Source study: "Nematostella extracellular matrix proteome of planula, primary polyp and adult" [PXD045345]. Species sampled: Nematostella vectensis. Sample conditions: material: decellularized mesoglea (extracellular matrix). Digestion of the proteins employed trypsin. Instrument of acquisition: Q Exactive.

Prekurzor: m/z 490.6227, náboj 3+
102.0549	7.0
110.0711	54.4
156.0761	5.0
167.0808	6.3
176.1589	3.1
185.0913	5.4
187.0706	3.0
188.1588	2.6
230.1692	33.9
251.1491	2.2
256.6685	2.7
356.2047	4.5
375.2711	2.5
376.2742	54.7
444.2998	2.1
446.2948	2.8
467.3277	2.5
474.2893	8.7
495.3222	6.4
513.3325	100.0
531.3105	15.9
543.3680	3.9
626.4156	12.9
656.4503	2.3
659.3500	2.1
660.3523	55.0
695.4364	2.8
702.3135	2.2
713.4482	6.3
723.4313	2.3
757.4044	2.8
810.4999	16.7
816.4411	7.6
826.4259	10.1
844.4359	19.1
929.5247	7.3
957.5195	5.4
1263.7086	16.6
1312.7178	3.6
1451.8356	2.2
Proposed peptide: (+229.16)-PFGEPSLHK(+229.16) (very strong)
Mods: a TMT 6/10/11-plex tag on the N-terminus and a TMT 6/10/11-plex tag on K9
Elemental formula: C63[13C]8H110N14[15N]2O17
Theoretical neutral mass: 1468.8444 Da
Mass error: +1.3 ppm
Explained intensity: 88%
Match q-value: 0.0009
From protein: VWFA domain-containing protein (NEMVEDRAFT_v1g207953, A7S7E3)
Residues: 3581-3589
Organism: Nematostella vectensis
Precursor neutral mass: 1468.846 Da
Order not shown by the fragments: P1-F2
Peaks accounted for: 102.0549 is imm. E, 110.0711 is imm. H, 167.0808 is int(PS-H2O), 185.0913 is int(PS), 187.0706 is int(GE), 230.1692 is cleaved tag, 251.1491 is int(LH), 376.2742 is y1, 446.2948 is a2, 474.2893 is b2, 495.3222 is y2-H2O, 513.3325 is y2, 531.3105 is b3, 626.4156 is y3, 660.3523 is b4, 695.4364 is y4-H2O, 713.4482 is y4, 757.4044 is b5, 810.4999 is y5, 816.4411 is a6, 826.4259 is b6-H2O, 844.4359 is b6, 929.5247 is a7, 957.5195 is b7